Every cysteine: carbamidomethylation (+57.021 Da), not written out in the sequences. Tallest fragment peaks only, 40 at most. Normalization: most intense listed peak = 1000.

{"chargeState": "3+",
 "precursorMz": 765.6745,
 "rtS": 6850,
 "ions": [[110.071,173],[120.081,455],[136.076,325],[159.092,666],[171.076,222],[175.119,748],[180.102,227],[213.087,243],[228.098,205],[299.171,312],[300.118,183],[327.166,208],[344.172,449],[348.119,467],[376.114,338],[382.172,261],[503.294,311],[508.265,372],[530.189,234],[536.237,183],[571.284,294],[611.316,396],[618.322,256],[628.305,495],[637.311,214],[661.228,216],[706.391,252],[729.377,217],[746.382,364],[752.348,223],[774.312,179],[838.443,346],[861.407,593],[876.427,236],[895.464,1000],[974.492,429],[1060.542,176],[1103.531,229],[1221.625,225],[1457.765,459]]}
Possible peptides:
1) N[Ammonia-loss]DYATMLPDSTEIDQDTINR 40%
Peaks accounted for: 136.076 immonium Y, 175.119 y1+, 300.118 internal PDS, 348.119 a3+, 376.114 b3+, 503.294 y4+, 530.189 b5-H2O+, 618.322 y5+, 637.311 y11-H2O++, 661.228 b6-H2O+, 746.382 y6+, 752.348 y13++, 774.312 b7-H2O+, 861.407 y7+, 974.492 y8+, 1103.531 y9+

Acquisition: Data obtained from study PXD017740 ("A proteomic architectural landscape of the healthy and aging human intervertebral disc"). organism=Homo sapiens. Spatial proteomics of human lumbar intervertebral discs from a young and an aged cadaver, sampling 11 locations (outer and inner annulus fibrosus, nucleus pulposus and transition zone) across three disc levels to build a reference proteome and describe age-related changes. Experimental condition: material: intervertebral disc; extract: 4M guanidine hydrochloride extract, tryptic peptides; fraction: high pH reversed-phase fraction 2. Digested with trypsin. The spectra come from Orbitrap Fusion Lumos, and fragmentation was by HCD.